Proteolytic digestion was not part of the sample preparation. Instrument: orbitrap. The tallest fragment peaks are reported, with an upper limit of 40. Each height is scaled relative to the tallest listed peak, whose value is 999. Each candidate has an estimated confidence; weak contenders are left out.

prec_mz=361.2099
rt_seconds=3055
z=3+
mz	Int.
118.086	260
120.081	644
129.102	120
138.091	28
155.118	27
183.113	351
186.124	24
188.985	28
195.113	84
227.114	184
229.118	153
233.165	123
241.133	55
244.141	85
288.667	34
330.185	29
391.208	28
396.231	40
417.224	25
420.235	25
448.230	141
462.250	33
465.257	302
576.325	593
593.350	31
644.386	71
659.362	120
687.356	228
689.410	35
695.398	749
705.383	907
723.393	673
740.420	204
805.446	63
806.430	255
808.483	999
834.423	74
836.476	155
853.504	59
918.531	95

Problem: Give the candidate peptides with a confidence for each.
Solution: SRFGKFIQV (prob. 99%)

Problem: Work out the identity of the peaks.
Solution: 118.086 y_1; 120.081 F immonium; 186.124 internal GK; 227.114 b_2-NH3; 229.118 y_2-NH3; 244.141 b_2; 288.667 b_5++; 391.208 b_3; 420.235 a_4; 448.230 b_4; 576.325 b_5; 695.398 a_6; 705.383 b_6-H2O; 723.393 b_6; 808.483 a_7; 836.476 b_7